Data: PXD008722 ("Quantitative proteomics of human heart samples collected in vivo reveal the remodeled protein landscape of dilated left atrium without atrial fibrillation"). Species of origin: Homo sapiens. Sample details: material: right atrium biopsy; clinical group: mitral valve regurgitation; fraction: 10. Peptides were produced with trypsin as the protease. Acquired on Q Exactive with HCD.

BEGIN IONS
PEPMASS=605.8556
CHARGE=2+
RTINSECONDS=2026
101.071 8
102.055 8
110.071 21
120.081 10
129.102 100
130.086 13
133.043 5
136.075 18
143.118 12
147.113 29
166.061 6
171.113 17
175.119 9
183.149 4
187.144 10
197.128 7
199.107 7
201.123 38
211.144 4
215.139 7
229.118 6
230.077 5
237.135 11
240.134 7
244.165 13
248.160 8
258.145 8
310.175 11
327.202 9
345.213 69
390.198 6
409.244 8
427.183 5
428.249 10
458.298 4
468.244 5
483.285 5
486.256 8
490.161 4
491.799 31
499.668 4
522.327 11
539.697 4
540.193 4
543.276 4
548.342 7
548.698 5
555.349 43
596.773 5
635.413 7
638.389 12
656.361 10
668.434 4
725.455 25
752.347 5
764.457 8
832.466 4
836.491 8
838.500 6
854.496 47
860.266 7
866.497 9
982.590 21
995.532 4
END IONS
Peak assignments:
  147.11 y1 +K
  248.16 y2 +T
  345.21 y3 +P
  458.30 y4 +L
  555.35 y5 +P
  668.43 y6 +I
  725.46 y7 +G
  854.50 y8 +E
  982.59 y9 +K
  491.80 y9^2
  548.34 y10^2 +I
  229.12 b2 +DI
  486.26 b4 +KE
  543.28 b5 +G
  656.36 b6 +I
  866.50 b8 +PL
  129.10 y1-H2O
  130.09 y1-NH3
  327.20 y3-H2O
  836.49 y8-H2O
  483.29 y9-NH3^2
  468.24 b4-H2O
  201.12 a2
  838.50 a8
  143.12 GI-CO internal
  171.11 GI internal
  183.15 IP-CO internal
  199.11 PT internal
  211.14 IP internal
  240.13 KE-H2O internal
  258.15 KE internal
  409.24 PLPT internal
  428.25 IKEG internal
  102.06 imm E
Top candidate: DIKEGIPLPTK (prob. 0.99)
Theoretical neutral mass: 1209.6969 Da | Precursor error: -0.2 ppm | Share of listed intensity explained: 72% | Bonds covered: 10 of 10 | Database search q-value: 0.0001 | Measured neutral mass: 1209.697 Da